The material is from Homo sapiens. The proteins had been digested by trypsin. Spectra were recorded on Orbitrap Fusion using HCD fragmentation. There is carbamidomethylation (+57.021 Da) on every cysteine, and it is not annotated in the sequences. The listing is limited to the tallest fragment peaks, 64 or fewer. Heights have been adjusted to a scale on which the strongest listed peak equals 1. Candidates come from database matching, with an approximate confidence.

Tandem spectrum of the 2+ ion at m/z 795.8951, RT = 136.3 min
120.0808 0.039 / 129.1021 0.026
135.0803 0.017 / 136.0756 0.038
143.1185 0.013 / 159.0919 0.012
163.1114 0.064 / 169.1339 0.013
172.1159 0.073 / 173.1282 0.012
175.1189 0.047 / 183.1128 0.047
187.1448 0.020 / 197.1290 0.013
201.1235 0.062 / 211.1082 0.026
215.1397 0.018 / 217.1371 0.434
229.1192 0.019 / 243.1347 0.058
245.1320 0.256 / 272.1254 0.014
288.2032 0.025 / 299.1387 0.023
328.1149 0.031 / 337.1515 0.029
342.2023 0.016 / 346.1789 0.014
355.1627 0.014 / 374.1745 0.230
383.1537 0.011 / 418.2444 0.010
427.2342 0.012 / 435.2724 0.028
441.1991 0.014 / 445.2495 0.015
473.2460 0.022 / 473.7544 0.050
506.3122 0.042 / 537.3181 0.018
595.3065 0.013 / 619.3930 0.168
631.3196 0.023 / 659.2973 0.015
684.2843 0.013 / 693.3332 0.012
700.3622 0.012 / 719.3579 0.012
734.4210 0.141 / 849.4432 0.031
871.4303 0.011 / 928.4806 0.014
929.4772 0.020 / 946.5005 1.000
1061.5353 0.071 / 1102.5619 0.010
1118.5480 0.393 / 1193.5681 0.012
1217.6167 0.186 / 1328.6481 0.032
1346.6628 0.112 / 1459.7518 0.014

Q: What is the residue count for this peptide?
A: Length: 14 residues.

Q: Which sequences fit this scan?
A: MLEVGDPDDLAFLR
Estimated confidence: 0.99
Also possible: none

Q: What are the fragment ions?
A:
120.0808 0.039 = immonium F / 129.1021 0.026 = unknown
135.0803 0.017 = unknown / 136.0756 0.038 = unknown
143.1185 0.013 = unknown / 159.0919 0.012 = unknown
163.1114 0.064 = unknown / 169.1339 0.013 = unknown
172.1159 0.073 = unknown / 173.1282 0.012 = unknown
175.1189 0.047 = y1 / 183.1128 0.047 = unknown
187.1448 0.020 = unknown / 197.1290 0.013 = unknown
201.1235 0.062 = internal EV-CO / 211.1082 0.026 = internal EV-H2O
215.1397 0.018 = internal LE-CO / 217.1371 0.434 = a2
229.1192 0.019 = internal EV / 243.1347 0.058 = internal LE
245.1320 0.256 = b2 / 272.1254 0.014 = internal VGD
288.2032 0.025 = y2 / 299.1387 0.023 = unknown
328.1149 0.031 = internal DPD / 337.1515 0.029 = unknown
342.2023 0.016 = internal LEV / 346.1789 0.014 = a3
355.1627 0.014 = unknown / 374.1745 0.230 = b3
383.1537 0.011 = unknown / 418.2444 0.010 = y3-NH3
427.2342 0.012 = unknown / 435.2724 0.028 = y3
441.1991 0.014 = internal PDDL / 445.2495 0.015 = a4
473.2460 0.022 = b4 / 473.7544 0.050 = y8++
506.3122 0.042 = y4 / 537.3181 0.018 = unknown
595.3065 0.013 = unknown / 619.3930 0.168 = y5
631.3196 0.023 = unknown / 659.2973 0.015 = unknown
684.2843 0.013 = unknown / 693.3332 0.012 = unknown
700.3622 0.012 = unknown / 719.3579 0.012 = unknown
734.4210 0.141 = y6 / 849.4432 0.031 = y7
871.4303 0.011 = unknown / 928.4806 0.014 = unknown
929.4772 0.020 = y8-NH3 / 946.5005 1.000 = y8
1061.5353 0.071 = y9 / 1102.5619 0.010 = unknown
1118.5480 0.393 = y10 / 1193.5681 0.012 = unknown
1217.6167 0.186 = y11 / 1328.6481 0.032 = y12-H2O
1346.6628 0.112 = y12 / 1459.7518 0.014 = y13

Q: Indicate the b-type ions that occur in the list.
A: b2, b3 and b4.

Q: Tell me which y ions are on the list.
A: y1, y2, y3, y4, y5, y6, y7, y8, y9, y10, y11, y12 and y13.